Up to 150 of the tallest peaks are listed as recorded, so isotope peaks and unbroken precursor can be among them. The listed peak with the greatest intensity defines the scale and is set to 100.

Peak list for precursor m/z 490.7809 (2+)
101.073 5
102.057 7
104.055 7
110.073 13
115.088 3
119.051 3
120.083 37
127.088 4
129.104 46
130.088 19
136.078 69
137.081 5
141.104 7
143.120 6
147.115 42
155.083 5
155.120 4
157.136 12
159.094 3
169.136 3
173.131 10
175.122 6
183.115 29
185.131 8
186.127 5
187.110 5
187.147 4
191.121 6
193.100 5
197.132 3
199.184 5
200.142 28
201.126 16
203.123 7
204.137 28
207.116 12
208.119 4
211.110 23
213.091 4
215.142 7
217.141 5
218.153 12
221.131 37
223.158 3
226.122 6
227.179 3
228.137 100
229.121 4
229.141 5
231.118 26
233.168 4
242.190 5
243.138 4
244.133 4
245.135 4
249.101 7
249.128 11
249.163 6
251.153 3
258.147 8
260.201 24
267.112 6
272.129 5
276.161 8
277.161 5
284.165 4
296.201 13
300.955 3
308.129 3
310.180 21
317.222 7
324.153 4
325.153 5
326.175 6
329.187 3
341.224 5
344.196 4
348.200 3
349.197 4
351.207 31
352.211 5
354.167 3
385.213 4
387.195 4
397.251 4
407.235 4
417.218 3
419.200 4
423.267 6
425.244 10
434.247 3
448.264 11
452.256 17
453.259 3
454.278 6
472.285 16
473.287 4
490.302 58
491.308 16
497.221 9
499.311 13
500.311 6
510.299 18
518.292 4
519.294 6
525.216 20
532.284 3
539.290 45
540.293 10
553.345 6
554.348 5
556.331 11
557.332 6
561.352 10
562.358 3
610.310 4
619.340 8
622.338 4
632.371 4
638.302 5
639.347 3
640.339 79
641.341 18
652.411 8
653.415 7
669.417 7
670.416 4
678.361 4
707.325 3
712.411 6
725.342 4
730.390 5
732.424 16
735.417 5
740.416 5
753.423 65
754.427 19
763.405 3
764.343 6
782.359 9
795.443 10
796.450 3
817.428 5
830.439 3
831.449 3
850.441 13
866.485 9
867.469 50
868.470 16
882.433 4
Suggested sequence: INITSTFGK
Posterior probability: 0.99
Monoisotopic mass: 979.5338 Da
Precursor mass error: +13.7 ppm
Intensity explained: 49%
Measured neutral mass: 979.547 Da
What each peak is: [(147.115, "y1"), (204.137, "y2"), (351.207, "y3"), (452.256, "y4"), (539.290, "y5"), (640.339, "y6"), (753.423, "y7"), (867.469, "y8"), (228.137, "b2"), (341.224, "b3"), (129.104, "y1-H2O"), (130.088, "y1-NH3"), (186.127, "y2-H2O"), (187.110, "y2-NH3"), (434.247, "y4-H2O"), (735.417, "y7-H2O"), (850.441, "y8-NH3"), (211.110, "b2-NH3"), (425.244, "b4-NH3"), (817.428, "b8-NH3"), (200.142, "a2"), (187.147, "int(IT-CO)"), (197.132, "int(IT-H2O)"), (215.142, "int(IT)"), (221.131, "int(TF-CO)"), (231.118, "int(TF-H2O)"), (249.128, "int(TF)"), (329.187, "int(NIT)"), (120.083, "immonium F"), (229.141, "b2 M+1"), (352.211, "y3 M+1"), (453.259, "y4 M+1"), (540.293, "y5 M+1"), (641.341, "y6 M+1"), (754.427, "y7 M+1"), (868.470, "y8 M+1")]
Likely interfering peptide: KPIDVVM(ox)LGPQVR (3+, m/z 489.96): y1 175.122, b5 553.345, y5 556.331, b6 652.411, y6 669.417

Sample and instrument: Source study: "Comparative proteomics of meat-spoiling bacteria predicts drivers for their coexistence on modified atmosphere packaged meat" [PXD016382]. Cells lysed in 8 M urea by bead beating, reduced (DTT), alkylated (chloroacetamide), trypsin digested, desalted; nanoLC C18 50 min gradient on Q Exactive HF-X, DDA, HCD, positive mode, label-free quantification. Conditions of this sample: material: bacterial cells; medium: meat simulation medium; time: exponential growth phase. Protein cleavage by trypsin. Instrument = Q Exactive HF-X; fragmentation = HCD.